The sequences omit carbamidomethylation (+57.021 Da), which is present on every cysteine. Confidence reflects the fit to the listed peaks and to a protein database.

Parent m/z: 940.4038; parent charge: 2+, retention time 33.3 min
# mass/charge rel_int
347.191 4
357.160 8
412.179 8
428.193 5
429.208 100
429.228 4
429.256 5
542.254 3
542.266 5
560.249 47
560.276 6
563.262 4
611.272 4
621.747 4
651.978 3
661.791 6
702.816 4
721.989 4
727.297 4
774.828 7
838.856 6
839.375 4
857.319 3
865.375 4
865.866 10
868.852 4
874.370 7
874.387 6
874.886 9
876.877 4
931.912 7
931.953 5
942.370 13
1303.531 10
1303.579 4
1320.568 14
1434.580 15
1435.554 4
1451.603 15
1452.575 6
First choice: QEGQVGHY[+79.9663]ELVMPQAN (highly likely, 90%)
Chemical formula: C77H119N22O29PS | Calculated mass: 1878.7972 Da | Matched intensity: 70% | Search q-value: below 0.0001
Explained peaks: 357.160 is int. MPQ, 412.179 is y4-NH3, 428.193 is int. MPQA, 429.208 is y4, 542.254 is b5, 560.249 is y5, 774.828 is b13++, 838.856 is b14++, 865.375 is b15-H2O++, 865.866 is b15-NH3++, 874.387 is b15++, 874.886 is b15++ iso1, 1303.531 is b11-NH3, 1320.568 is b11, 1434.580 is b12-NH3, 1451.603 is b12

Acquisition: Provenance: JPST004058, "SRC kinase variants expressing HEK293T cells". Source organism: Homo sapiens. Proteolytic enzyme: trypsin.